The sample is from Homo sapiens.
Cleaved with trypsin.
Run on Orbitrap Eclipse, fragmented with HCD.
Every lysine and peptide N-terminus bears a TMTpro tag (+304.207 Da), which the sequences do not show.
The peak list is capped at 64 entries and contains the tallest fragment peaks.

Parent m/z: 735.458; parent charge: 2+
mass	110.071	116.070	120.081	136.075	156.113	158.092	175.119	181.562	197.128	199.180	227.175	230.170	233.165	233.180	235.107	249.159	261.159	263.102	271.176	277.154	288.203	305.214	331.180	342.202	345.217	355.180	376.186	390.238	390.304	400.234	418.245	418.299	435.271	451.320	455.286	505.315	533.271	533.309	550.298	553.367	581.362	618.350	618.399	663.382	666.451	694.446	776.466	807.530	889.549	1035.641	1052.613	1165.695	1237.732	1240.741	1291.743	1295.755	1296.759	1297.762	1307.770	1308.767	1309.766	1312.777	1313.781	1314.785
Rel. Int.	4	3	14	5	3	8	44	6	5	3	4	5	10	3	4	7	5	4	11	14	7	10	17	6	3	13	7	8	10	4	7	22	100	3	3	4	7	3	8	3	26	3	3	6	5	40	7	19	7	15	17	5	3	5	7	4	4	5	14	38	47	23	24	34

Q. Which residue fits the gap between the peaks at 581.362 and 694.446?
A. A residue mass of 113.084, that of leucine or isoleucine (L/I), matches the observed gap of 113.084.

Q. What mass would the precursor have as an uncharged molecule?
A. 1468.901 Da, from (m/z − 1.00728) × 2.

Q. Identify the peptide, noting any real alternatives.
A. LYLILDFLR
Match confidence: 99%

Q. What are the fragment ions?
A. imm F = 120.081; imm Y = 136.075; y1-NH3 = 158.092; y1 = 175.119; int. LI-CO = 199.180; int. LI = 227.175; int. FL-CO = 233.165; int. DF-CO = 235.107; int. YL-CO = 249.159; int. FL = 261.159; int. DF = 263.102; y2-NH3 = 271.176; int. YL = 277.154; y2 = 288.203; intact tag = 305.214; int. ILD = 342.202; int. LDF = 376.186; int. YLI = 390.238; a1 = 390.304; y3-NH3 = 418.245; b1 = 418.299; y3 = 435.271; int. LILD = 455.286; y4-NH3 = 533.271; y4 = 550.298; a2 = 553.367; b2 = 581.362; y5 = 663.382; a3 = 666.451; b3 = 694.446; y6 = 776.466; b4 = 807.530; y7 = 889.549; b6 = 1035.641; y8 = 1052.613

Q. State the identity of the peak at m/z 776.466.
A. The signal at m/z 776.466 is annotated y6: the last 6 residues (ILDFLR), charge 1+.

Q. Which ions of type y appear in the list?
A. y1, y2, y3, y4, y5, y6, y7 and y8.